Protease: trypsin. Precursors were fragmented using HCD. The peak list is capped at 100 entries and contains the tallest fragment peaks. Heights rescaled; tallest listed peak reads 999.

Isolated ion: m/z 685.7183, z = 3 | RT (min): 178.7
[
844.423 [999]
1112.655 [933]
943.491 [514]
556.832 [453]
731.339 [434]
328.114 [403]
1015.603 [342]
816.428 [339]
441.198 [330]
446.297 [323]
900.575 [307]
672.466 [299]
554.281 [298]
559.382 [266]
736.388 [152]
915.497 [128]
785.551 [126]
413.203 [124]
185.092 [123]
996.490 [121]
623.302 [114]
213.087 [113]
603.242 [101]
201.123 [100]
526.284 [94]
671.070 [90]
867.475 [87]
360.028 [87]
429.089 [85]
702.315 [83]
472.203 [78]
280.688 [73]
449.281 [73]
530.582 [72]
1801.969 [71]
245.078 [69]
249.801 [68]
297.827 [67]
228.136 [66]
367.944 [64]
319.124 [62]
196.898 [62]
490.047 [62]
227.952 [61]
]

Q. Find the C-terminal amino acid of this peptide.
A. Lysine, K.

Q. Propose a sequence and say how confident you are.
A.
- KIMDEGGLVPDDLIISLVK, probability 99%

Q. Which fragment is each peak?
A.
185.09: internal-PD-CO
201.12: internal-IS
213.09: internal-PD
228.14: internal-GGL
245.08: internal-DE
328.11: internal-PDD
441.20: internal-PDDL
446.30: y(4)+
554.28: internal-PDDLI
556.83: y(10)++
559.38: y(5)+
672.47: y(6)+
731.34: b(7)+
785.55: y(7)+
816.43: a(8)+
844.42: b(8)+
900.58: y(8)+
915.50: a(9)+
943.49: b(9)+
1015.60: y(9)+
1112.66: y(10)+